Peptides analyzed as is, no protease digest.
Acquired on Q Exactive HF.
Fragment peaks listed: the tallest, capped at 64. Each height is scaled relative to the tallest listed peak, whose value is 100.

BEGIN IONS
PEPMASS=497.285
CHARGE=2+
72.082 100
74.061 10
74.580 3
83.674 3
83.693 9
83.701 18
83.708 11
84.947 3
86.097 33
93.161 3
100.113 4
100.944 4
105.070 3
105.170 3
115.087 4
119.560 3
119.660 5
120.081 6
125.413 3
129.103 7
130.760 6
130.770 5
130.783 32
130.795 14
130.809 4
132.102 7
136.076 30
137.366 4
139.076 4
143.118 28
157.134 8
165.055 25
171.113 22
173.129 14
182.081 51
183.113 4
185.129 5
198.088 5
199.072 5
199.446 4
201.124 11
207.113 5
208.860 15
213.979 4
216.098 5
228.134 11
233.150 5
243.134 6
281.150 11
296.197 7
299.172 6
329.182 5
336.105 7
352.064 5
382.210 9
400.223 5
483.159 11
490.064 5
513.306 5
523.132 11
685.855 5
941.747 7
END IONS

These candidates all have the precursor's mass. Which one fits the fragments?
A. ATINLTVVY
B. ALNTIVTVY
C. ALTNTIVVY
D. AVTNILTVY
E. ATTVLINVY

ALNTIVTVY, labeled B. Matched fragment ions of the b and y series: 4 for A, 6 for B, 4 for C, 3 for D and 2 for E.

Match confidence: 99%
Annotation:
182.081 → y1 +Y
281.150 → y2 +V
185.129 → b2 +AL
299.172 → b3 +N
400.223 → b4 +T
513.306 → b5 +I
382.210 → b4-H2O
157.134 → a2
329.182 → int LNT
72.082 → imm(V)
74.061 → imm(T)
86.097 → imm(L/I)
136.076 → imm(Y)